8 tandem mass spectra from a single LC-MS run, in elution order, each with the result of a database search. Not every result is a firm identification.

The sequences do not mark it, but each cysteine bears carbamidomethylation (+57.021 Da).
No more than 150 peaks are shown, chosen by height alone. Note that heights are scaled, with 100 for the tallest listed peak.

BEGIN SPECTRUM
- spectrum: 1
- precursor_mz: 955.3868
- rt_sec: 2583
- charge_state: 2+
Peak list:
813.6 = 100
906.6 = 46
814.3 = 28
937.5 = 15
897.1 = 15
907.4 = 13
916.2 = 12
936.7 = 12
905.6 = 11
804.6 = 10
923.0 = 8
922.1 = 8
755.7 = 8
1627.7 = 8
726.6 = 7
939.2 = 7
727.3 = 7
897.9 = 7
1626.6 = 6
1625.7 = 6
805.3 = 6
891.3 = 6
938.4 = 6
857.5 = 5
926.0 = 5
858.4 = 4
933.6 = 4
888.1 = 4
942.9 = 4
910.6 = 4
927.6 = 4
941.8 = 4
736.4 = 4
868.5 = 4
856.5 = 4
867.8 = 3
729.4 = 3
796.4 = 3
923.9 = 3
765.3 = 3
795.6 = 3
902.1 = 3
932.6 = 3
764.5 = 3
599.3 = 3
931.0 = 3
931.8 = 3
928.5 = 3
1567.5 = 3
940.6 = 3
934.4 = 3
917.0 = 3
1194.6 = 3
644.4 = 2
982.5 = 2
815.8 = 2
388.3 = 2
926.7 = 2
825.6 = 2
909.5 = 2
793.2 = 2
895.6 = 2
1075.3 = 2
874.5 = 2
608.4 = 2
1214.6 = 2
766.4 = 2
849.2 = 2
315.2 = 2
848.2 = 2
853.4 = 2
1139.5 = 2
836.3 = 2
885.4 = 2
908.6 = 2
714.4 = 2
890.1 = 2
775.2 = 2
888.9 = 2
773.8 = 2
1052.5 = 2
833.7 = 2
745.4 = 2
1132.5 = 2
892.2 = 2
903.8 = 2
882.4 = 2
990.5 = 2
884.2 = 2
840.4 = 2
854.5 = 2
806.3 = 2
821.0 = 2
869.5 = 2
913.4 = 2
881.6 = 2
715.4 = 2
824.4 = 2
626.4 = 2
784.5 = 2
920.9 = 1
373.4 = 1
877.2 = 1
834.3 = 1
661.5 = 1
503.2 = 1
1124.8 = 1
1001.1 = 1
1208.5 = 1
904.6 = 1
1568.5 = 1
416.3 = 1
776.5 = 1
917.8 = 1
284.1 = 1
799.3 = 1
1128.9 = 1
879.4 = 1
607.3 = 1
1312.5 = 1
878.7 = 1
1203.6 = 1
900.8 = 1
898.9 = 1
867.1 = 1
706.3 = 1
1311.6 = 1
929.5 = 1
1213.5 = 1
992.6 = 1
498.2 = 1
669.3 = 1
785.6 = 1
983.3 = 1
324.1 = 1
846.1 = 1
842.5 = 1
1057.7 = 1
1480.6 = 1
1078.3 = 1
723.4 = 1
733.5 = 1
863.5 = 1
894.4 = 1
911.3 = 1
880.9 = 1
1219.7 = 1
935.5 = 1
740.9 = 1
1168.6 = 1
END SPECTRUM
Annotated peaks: y7+ = 793.2; y15+ = 1567.5; b8+ = 857.5; y8-NH3+ = 891.3; b5-H3PO4+ = 498.2; parent-H3PO4++ = 905.6; y8-NH3+ 13C = 892.2
Sequence: ELVS[+79.9663]SSSSGSDSDSEVEK with an M+1 precursor
Chance of being right: 0.15
Also possible: ELVSSSS[+79.9663]SGSDSDSEVEK with an M+1 precursor (confidence 0.15); ELVSSS[+79.9663]SSGSDSDSEVEK with an M+1 precursor (confidence 0.10); ELVSS[+79.9663]SSSGSDSDSEVEK with an M+1 precursor (confidence 0.10)
Positional isomers that this scan does not fully resolve.
Observed mass: 1908.759 Da (M+1 peak)

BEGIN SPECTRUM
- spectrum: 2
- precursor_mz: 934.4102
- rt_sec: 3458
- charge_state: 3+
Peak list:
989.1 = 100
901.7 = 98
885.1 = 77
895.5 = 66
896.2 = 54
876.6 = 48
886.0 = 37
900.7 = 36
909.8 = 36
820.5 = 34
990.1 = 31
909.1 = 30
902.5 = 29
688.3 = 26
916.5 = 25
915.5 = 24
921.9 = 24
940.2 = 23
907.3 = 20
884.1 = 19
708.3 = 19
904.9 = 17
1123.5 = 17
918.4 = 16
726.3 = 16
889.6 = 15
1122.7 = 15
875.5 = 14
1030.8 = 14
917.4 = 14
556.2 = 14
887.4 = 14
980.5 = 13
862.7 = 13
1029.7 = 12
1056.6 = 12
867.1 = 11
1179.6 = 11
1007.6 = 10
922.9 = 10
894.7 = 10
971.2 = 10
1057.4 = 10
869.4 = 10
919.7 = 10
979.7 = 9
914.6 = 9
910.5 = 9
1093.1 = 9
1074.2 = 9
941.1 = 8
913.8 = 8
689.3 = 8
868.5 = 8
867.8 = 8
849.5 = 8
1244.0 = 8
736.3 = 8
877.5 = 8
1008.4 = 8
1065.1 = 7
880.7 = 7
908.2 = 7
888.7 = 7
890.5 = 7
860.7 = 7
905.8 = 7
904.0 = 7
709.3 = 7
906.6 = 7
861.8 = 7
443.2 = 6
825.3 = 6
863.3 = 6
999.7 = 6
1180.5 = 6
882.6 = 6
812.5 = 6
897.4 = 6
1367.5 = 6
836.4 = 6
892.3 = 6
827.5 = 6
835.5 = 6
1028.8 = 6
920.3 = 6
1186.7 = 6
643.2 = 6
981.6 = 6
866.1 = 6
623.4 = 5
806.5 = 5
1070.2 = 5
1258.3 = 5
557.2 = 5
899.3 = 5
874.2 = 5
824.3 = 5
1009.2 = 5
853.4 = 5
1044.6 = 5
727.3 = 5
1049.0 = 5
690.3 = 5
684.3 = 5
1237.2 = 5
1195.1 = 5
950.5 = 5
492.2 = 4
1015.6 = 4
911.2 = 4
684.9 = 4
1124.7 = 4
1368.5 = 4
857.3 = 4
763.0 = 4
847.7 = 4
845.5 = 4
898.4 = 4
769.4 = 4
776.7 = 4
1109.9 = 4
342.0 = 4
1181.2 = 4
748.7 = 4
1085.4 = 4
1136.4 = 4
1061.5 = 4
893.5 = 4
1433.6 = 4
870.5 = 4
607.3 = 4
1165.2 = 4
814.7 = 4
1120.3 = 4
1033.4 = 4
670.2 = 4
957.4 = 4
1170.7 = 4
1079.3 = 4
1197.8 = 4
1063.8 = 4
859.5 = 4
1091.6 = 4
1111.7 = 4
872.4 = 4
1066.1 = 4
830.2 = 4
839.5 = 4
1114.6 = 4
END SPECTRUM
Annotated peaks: y4+ = 492.2; y6+ = 688.3; y7+ = 869.4; y17++ = 989.1; y20++ = 1179.6; y23+++ = 900.7; b4+ = 443.2; b5+ = 556.2; b6+ = 643.2; b7+ = 824.3; b13+ = 1433.6; y18-H3PO4++ = 1030.8; y19-H3PO4++ = 1074.2; b7-H3PO4+ = 726.3; b13-H2O++ = 708.3; b16-H3PO4++ = 853.4; b19-H3PO4++ = 1056.6; y17-H3PO4++ or y16++ = 940.2; parent-H3PO4+++ = 901.7; b5+ 13C = 557.2; y6+ 13C = 689.3; b7-H3PO4+ 13C = 727.3; y7+ 13C = 870.5
Sequence: TPEDIST[+79.9663]PPEGTKPCLQT[+79.9663]PVTSER with an M+1 precursor
Chance of being right: 0.65
Also possible: TPEDIS[+79.9663]TPPEGTKPCLQT[+79.9663]PVTSER with an M+1 precursor (confidence 0.10); TPEDIST[+79.9663]PPEGT[+79.9663]KPCLQTPVTSER with an M+1 precursor (confidence 0.05)
Positional isomers that this scan does not fully resolve.
Observed mass: 2800.209 Da (M+1 peak)

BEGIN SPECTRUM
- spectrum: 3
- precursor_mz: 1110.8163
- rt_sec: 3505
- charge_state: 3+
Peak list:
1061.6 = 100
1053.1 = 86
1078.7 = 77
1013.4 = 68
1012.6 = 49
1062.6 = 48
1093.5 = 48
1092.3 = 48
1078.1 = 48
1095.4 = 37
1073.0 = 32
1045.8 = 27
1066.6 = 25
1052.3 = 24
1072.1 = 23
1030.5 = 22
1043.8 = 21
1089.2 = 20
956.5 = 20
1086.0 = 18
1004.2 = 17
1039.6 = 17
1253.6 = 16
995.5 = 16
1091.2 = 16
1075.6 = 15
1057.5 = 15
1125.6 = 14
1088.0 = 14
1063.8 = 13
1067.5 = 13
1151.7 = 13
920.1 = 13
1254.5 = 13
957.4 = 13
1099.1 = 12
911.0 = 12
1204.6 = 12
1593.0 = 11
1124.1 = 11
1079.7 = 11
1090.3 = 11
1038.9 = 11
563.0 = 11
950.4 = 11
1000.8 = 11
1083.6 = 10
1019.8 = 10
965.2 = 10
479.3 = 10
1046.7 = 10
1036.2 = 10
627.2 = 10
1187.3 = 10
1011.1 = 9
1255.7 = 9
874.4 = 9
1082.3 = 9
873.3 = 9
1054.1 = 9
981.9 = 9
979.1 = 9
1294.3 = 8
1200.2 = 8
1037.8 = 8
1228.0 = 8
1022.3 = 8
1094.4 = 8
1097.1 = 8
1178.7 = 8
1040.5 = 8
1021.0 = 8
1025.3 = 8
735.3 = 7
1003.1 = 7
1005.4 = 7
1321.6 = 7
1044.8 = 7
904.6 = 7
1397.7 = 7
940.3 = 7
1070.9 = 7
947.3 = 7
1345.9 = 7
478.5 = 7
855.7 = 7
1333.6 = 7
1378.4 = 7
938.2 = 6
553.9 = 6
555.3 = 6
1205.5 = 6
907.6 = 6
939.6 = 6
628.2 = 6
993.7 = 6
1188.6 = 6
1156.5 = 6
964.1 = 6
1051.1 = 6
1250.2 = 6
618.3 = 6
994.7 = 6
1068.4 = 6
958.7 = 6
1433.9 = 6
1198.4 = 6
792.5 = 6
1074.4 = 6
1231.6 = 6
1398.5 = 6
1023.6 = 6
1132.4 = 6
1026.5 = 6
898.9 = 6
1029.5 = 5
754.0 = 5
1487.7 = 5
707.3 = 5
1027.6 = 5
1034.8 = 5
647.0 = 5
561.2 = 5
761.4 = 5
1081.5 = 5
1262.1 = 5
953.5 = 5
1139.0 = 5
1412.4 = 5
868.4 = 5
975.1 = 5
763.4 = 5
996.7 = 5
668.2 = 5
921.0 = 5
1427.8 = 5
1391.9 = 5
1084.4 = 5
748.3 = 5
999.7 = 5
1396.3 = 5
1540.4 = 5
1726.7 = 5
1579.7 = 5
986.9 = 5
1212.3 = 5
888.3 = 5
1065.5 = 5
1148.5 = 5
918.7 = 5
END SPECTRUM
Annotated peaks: y9+ = 956.5; y11++ = 563.0; y12+ = 1253.6; y19++ = 920.1; b9+ = 947.3; b22++ = 1038.9; b8-H3PO4+ = 735.3; b26-H3PO4++ or b25++ = 1187.3; parent-H3PO4+++ = 1078.1; y9+ 13C = 957.4; y12+ 13C = 1254.5
Sequence: GEGES[+79.9663]PPVNGTDEAAGATGDAIEPAPPSQEAEAK with an M+1 precursor
Chance of being right: 0.35
Observed mass: 3329.427 Da (M+1 peak)

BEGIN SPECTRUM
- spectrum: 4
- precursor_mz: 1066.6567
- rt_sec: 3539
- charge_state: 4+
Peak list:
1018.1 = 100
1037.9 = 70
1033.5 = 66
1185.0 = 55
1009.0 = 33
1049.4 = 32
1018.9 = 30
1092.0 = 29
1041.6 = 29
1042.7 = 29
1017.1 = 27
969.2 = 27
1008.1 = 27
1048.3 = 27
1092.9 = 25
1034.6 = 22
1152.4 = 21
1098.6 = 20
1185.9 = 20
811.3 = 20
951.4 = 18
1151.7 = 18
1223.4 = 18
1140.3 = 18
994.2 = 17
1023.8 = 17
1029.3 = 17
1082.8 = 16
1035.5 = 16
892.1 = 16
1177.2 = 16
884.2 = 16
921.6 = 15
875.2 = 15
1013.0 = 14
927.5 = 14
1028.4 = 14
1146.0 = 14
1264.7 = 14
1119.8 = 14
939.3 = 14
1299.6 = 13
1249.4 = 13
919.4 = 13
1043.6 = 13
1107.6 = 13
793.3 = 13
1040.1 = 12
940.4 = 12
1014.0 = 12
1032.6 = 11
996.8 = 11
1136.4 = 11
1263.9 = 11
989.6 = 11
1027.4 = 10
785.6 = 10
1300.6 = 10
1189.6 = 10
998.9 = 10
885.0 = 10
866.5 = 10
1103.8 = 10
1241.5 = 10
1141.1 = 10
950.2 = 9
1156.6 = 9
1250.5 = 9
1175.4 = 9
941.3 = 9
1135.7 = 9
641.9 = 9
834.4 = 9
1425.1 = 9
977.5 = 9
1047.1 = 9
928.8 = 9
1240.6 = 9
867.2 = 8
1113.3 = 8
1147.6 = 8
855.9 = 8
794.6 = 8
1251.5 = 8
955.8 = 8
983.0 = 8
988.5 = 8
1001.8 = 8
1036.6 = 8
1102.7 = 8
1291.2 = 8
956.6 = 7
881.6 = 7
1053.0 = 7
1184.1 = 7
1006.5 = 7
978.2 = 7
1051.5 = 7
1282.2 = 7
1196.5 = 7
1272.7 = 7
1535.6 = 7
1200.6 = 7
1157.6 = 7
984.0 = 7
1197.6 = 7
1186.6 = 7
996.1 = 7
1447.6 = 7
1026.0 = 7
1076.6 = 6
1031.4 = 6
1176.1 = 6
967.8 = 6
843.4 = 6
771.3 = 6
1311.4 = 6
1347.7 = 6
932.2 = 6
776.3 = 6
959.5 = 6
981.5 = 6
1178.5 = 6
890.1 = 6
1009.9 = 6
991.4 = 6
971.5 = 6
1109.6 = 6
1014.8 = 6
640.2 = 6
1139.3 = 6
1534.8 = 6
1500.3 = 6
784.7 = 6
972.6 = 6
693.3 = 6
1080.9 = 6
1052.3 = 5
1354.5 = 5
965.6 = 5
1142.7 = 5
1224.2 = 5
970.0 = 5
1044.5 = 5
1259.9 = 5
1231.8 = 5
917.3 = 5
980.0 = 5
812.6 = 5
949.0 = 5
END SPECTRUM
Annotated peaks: y20++ = 1092.0; y21++ = 1156.6; y22++ = 1185.0; y23++ = 1249.4; b7+ = 811.3; b20++ = 1098.6; b23++ = 1241.5; b8+ or y26+++ = 939.3; b20-H3PO4++ or b9-H2O+ = 1049.4
Sequence: FTGYQTIQQQSS[+79.9663]SETEGEGGNTADAS[+79.9663]S[+79.9663]EEEGDRVEDGK
Chance of being right: 0.30
Also possible: FTGYQTIQQQSSS[+79.9663]ETEGEGGNTADAS[+79.9663]S[+79.9663]EEEGDRVEDGK (confidence 0.25); FTGYQTIQQQS[+79.9663]SSETEGEGGNTADAS[+79.9663]S[+79.9663]EEEGDRVEDGK (confidence 0.15); FTGYQT[+79.9663]IQQQSSSETEGEGGNTADAS[+79.9663]S[+79.9663]EEEGDRVEDGK (confidence 0.05)
Positional isomers that this scan does not fully resolve.
Observed mass: 4262.598 Da

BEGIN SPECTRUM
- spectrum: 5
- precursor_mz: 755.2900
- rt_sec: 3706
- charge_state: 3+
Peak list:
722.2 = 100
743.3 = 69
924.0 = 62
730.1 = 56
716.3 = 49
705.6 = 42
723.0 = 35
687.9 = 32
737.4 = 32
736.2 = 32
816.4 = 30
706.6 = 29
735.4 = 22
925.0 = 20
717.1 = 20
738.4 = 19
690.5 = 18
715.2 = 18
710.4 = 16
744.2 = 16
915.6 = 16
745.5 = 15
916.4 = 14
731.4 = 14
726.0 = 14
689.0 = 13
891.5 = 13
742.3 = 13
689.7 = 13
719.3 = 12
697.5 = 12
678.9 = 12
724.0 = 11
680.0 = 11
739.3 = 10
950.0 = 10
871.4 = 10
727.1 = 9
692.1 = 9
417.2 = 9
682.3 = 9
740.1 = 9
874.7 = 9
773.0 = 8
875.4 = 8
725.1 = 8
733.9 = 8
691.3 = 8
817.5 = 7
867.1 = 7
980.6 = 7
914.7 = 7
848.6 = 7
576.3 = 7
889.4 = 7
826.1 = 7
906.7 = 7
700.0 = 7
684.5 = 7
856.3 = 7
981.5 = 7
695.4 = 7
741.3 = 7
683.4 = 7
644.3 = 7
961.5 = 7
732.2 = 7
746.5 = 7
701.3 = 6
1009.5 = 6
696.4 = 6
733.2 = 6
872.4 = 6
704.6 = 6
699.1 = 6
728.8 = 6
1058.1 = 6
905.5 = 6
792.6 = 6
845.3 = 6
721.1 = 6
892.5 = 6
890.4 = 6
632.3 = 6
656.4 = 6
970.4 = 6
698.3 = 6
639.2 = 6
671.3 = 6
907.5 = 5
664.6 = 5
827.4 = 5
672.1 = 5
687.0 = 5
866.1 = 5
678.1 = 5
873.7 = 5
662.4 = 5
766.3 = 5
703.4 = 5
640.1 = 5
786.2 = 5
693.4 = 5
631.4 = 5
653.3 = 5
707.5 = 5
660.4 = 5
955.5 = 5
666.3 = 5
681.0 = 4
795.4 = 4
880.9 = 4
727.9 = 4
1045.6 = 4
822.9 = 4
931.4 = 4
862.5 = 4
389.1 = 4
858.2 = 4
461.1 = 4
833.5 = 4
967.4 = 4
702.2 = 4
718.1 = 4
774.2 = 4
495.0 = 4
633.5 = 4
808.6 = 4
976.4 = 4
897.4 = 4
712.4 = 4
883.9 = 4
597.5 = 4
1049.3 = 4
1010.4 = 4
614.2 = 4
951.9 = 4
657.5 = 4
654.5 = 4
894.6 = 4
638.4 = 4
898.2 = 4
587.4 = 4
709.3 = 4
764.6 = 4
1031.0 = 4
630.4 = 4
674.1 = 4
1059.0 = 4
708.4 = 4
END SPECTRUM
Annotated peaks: y3+ = 461.1; y11++ = 687.9; y13++ = 773.0; y14++ = 816.4; y16++ = 924.0; b4+ = 417.2; b6+ = 632.3; b7+ = 719.3; b9+ = 889.4; b14-H2O++ or y12-H2O++ = 735.4; b9-H2O+ or y15-H2O++ = 871.4; parent-H3PO4+++ = 722.2
Sequence: GDMISQSGLS[+79.9663]NSTESLDS[+79.9663]M[+15.9949]K with an M+1 precursor
Chance of being right: 0.25
Also possible: GDMISQSGLS[+79.9663]NS[+79.9663]TESLDSM[+15.9949]K with an M+1 precursor (confidence 0.15); GDMISQSGLSNS[+79.9663]TESLDS[+79.9663]M[+15.9949]K with an M+1 precursor (confidence 0.15); GDMISQSGLS[+79.9663]NST[+79.9663]ESLDSM[+15.9949]K with an M+1 precursor (confidence 0.05)
Positional isomers that this scan does not fully resolve.
Observed mass: 2262.848 Da (M+1 peak)

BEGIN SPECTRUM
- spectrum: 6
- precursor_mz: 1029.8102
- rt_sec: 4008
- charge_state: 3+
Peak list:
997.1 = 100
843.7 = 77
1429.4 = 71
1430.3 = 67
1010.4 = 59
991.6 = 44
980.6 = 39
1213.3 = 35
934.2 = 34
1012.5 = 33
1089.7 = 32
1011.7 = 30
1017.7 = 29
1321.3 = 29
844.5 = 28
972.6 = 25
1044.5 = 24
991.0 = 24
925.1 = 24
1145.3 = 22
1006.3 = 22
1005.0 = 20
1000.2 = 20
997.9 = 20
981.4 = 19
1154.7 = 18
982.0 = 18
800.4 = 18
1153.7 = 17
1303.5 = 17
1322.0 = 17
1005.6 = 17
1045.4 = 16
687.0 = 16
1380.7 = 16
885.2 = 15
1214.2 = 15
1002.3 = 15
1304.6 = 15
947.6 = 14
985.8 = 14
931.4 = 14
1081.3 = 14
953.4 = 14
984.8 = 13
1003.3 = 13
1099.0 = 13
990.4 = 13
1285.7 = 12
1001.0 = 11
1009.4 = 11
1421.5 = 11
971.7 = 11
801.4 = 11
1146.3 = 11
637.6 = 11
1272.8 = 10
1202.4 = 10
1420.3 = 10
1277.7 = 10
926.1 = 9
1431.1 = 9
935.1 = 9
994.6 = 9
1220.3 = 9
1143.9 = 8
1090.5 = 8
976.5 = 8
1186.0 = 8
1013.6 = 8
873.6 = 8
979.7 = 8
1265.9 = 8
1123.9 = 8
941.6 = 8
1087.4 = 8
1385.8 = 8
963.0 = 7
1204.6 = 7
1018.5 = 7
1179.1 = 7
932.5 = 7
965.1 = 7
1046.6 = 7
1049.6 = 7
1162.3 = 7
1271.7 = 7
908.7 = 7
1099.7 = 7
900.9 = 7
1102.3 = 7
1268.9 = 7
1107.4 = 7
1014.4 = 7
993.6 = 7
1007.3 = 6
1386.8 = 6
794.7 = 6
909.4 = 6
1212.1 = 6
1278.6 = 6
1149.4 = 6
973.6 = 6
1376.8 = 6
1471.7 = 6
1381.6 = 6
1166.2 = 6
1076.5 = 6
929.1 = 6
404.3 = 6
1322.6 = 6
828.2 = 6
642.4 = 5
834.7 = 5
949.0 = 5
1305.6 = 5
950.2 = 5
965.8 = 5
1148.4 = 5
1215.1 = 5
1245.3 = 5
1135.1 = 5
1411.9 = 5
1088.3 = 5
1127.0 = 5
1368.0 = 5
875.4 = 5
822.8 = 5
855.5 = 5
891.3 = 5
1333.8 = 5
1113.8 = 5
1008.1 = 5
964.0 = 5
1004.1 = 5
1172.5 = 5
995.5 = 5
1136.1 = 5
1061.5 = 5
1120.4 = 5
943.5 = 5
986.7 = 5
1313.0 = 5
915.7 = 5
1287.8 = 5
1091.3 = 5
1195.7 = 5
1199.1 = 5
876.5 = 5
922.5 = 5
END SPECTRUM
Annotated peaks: y4+ = 404.3; y8+ = 800.4; y10+ = 1044.5; y11+ = 1172.5; y13++ = 687.0; y16++ = 843.7; y17++ = 934.2; y18++ = 991.0; y20++ = 1099.0; y22++ = 1213.3; y23++ = 1277.7; y24++ = 1321.3; y25++ = 1385.8; y26++ = 1429.4; y26+++ = 953.4; b8+ = 891.3; b10+ = 1107.4; y17-H3PO4++ = 885.2; b11-H2O+ = 1202.4; b12-H3PO4+ = 1303.5; b20++ or b21-H3PO4++ = 1143.9; parent-H3PO4+++ = 997.1; y8+ 13C = 801.4; y10+ 13C = 1045.4; b12-H3PO4+ 13C = 1304.6
Sequence: TQSESETQESLT[+79.9663]PSEVTKPFPPSDASVK with an M+1 precursor
Chance of being right: 0.95
Also possible: TQSESETQESLTPS[+79.9663]EVTKPFPPSDASVK with an M+1 precursor (confidence 0.05)
Positional isomers that this scan does not fully resolve.
Modifications: phosphorylation on T12; Formula: C128H205N32O54P; From protein: Ankyrin-2 (Ank2, Q8C8R3); Taxon: Mus musculus; Observed mass: 3086.409 Da (M+1 peak)

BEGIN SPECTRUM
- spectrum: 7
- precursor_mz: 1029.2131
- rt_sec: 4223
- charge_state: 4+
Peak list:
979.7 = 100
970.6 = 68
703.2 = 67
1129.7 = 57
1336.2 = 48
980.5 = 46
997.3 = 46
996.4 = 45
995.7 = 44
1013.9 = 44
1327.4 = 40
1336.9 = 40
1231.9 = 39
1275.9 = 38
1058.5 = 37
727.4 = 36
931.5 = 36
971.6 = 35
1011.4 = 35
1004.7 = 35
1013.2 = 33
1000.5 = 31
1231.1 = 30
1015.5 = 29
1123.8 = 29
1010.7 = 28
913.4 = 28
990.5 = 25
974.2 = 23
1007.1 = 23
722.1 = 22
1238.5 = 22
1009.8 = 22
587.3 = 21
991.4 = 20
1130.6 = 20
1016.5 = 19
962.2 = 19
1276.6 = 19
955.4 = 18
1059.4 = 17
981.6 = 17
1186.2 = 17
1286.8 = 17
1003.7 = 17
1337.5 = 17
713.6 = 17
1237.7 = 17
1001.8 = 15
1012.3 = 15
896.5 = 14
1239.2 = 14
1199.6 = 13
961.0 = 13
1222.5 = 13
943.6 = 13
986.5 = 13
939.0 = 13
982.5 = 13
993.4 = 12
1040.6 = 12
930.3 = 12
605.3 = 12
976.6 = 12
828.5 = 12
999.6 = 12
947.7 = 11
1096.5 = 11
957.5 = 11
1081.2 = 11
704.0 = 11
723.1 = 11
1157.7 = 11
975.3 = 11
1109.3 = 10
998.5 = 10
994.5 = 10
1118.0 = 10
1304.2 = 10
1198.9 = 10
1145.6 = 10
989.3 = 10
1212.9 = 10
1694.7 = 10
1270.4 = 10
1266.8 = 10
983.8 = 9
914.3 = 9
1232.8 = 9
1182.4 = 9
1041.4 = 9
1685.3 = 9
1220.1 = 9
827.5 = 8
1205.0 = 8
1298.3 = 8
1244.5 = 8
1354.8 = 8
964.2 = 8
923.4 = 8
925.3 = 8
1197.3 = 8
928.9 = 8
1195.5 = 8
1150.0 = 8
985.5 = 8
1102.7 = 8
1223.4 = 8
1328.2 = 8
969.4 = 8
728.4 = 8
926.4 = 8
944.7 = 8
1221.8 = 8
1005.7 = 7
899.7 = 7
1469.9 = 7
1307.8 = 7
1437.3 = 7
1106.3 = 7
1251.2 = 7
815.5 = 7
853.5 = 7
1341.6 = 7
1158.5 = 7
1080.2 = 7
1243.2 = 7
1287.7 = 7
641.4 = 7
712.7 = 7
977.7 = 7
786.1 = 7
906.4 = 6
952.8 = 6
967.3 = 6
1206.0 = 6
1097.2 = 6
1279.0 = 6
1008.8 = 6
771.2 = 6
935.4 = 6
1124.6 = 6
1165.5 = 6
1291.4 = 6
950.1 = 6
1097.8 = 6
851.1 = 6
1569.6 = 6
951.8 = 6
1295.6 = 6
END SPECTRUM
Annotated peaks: y6+ = 727.4; y7+ = 828.5; y8+ = 943.6; y9+ = 1058.5; y10+ = 1157.7; y11+ = 1244.5; y19++ = 1013.2; b9+ = 989.3; b12+ = 1276.6; b22++ = 1195.5; b25++ = 1336.2; b32+++ = 1129.7; b36+++ = 1275.9; parent-H3PO4++++ = 1004.7; y6+ 13C = 728.4; y8+ 13C = 944.7; y9+ 13C = 1059.4
Sequence: ESESEAKLDGETAS[+79.9663]DSESRAETAPLPTSVDDTPEVLNR with an M+1 precursor
Chance of being right: 0.25
Also possible: ESES[+79.9663]EAKLDGETASDSESRAETAPLPTSVDDTPEVLNR with an M+1 precursor (confidence 0.20); ES[+79.9663]ESEAKLDGETASDSESRAETAPLPTSVDDTPEVLNR with an M+1 precursor (confidence 0.15); ESESEAKLDGETASDS[+79.9663]ESRAETAPLPTSVDDTPEVLNR with an M+1 precursor (confidence 0.15)
Positional isomers that this scan does not fully resolve.
Observed mass: 4112.823 Da (M+1 peak)

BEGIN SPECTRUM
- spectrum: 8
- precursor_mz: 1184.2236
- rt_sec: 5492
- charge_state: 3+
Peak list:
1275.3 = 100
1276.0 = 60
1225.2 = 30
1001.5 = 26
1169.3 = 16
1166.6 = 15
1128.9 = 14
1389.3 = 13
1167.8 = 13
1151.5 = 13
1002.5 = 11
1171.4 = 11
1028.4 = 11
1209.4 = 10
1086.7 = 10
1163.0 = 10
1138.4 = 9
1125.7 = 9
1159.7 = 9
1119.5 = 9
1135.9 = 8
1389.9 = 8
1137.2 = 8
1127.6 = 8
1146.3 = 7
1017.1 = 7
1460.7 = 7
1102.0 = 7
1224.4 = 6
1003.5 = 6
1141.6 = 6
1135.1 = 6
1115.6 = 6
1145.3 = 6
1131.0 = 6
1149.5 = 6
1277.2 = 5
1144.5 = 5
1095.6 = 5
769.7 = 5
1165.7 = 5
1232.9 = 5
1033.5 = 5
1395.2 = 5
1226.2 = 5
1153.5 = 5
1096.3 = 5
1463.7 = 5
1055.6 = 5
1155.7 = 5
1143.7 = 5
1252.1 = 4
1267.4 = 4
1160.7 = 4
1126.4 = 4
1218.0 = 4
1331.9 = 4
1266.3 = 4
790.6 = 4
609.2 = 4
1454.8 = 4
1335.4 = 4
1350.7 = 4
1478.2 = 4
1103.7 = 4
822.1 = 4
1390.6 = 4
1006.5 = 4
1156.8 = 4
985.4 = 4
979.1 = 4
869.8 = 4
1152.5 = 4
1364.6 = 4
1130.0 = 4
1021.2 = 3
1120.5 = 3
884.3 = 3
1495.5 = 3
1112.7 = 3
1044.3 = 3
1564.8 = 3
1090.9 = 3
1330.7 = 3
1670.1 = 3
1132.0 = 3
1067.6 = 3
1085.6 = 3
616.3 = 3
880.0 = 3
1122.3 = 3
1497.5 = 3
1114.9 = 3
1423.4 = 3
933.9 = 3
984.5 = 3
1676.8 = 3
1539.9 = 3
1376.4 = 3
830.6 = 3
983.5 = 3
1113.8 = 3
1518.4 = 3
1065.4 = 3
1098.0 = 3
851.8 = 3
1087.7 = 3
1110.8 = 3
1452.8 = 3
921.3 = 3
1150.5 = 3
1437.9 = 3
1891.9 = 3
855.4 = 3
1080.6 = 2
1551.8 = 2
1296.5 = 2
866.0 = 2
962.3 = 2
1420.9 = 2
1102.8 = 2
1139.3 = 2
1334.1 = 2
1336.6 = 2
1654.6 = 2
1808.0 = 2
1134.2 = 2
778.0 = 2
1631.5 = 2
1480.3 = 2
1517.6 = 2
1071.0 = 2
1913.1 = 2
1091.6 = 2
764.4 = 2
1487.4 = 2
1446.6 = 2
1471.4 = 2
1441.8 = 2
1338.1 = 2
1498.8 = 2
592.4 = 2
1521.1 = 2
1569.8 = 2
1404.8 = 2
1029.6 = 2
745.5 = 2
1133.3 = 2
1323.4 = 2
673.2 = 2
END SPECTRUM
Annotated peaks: y10+ = 1103.7; y20++ = 1119.5; y23++ = 1275.3; y25++ = 1389.3; b9+ = 1001.5; b14+ = 1569.8; parent-H3PO4+++ = 1151.5; b9+ 13C = 1002.5
Sequence: VNPYSVIDITPLQEDQPSS[+79.9663]PDANTEEEGVGLR with an M+1 precursor
Chance of being right: 0.45
Also possible: VNPYSVIDITPLQEDQPS[+79.9663]SPDANTEEEGVGLR with an M+1 precursor (confidence 0.10); VNPYSVIDITPLQEDQPSSPDANT[+79.9663]EEEGVGLR with an M+1 precursor (confidence 0.05)
Positional isomers that this scan does not fully resolve.
Observed mass: 3549.649 Da (M+1 peak)

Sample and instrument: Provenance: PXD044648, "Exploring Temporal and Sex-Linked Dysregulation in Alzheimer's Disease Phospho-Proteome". Sample: Mus musculus. Global hippocampal phosphoproteome profiling of the 5XFAD familial Alzheimer's disease mouse model versus wild-type mice across three ages (three, six and nine months) with equal numbers of males and females. These runs belong to the nine-month time point. Experimental condition: material: hippocampus; time: 9 months of age; extract: TiO2-enriched phosphopeptides. Digestion enzyme: trypsin. Fragmentation: CID; instrument: LTQ Orbitrap Elite. Fragments were measured at unit resolution, so match them within 0.5 m/z.